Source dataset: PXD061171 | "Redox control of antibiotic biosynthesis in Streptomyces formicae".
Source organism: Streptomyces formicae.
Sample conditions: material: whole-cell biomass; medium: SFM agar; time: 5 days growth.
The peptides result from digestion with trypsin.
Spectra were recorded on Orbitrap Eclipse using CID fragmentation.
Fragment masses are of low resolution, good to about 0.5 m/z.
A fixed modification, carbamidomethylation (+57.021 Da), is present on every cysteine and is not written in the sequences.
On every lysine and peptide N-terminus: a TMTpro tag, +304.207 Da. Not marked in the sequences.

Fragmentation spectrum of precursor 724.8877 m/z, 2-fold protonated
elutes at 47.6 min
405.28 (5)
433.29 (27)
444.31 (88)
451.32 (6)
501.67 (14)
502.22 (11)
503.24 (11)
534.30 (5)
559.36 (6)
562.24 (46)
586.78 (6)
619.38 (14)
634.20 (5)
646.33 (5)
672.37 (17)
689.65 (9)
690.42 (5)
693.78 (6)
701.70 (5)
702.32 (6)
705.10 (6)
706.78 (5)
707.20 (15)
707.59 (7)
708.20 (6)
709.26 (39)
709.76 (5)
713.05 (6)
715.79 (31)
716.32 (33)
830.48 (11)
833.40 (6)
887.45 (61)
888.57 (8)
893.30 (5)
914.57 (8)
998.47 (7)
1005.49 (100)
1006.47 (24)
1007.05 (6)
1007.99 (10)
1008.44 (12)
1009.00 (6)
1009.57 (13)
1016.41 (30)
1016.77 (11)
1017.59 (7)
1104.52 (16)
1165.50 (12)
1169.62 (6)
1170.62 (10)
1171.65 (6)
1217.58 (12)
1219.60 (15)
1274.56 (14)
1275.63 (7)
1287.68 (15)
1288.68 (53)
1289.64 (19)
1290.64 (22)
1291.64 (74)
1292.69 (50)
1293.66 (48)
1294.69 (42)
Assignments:
444.31: y4
559.36: y5 +D
646.33: y6 +S
830.48: y8 +PS
887.45: y9 +G
1016.41: y10 +E
433.29: b1 +Q
562.24: b2 +E
619.38: b3 +G
1005.49: b7
1104.52: b8 +V
1217.58: b9 +L
1274.56: b10 +G
998.47: y10-H2O
405.28: a1
534.30: a2
715.79: parent-H2O^2
888.57: y9 13C
1006.47: b7 13C
1275.63: b10 13C
Interpretation: QEGPSSDVLGR
P(correct): 0.99
PTMs: only the fixed ones
Formula: C54[13C]7H102N16[15N]2O22
Precursor error: +1.2 ppm
Bonds covered: 9 of 10
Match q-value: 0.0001
Order not fixed by the main ion series: P4-S5